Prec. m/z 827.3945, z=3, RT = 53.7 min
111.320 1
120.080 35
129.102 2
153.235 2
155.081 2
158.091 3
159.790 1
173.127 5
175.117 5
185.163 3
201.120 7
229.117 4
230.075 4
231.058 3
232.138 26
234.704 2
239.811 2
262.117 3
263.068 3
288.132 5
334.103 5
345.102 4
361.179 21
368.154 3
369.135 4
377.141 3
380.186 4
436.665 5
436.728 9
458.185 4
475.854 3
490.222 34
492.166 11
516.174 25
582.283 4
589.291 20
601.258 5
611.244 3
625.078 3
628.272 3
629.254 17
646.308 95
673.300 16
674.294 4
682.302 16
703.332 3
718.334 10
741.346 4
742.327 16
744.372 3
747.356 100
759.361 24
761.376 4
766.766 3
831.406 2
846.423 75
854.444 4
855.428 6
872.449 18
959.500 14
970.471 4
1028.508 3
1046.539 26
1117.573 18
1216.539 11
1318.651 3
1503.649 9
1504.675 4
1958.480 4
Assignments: 175.117 y1 +R | 232.138 y2 +G | 361.179 y3 +E | 490.222 y4 +E | 589.291 y5 +V | 646.308 y6 +G | 747.356 y7 +T | 846.423 y8 +V | 959.500 y9 +I | 1046.539 y10 +S | 1117.573 y11 +A | 759.361 b7 | 872.449 b8 +L | 1216.539 b11 +DDN | 158.091 y1-NH3 | 368.154 b4-H2O | 369.135 b4-NH3 | 516.174 b5-NH3 | 582.283 b6-CH4SO | 628.272 b6-H2O | 629.254 b6-NH3 | 741.346 b7-H2O | 173.127 internal SI-CO | 201.120 internal SI | 229.117 internal LD | 230.075 internal DN | 231.058 internal DD | 262.117 internal NF | 263.068 internal DM(ox) | 334.103 internal ADM(ox) | 345.102 internal DDN | 377.141 internal DNF | 458.185 internal LDDN | 492.166 internal DDNF | 120.080 imm. F
Best match: QAADM(ox)ILLDDNFASIVTGVEEGR
Match confidence: probable, 90%
Mods: oxidation on M5; Theoretical neutral mass: 2479.1901 Da; Observed mass: 2479.162 Da; Order not fixed by the main ion series: Q1-L7, D9-N11

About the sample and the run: Species sampled: Homo sapiens. Enzyme: trypsin. The fragmentation method was HCD.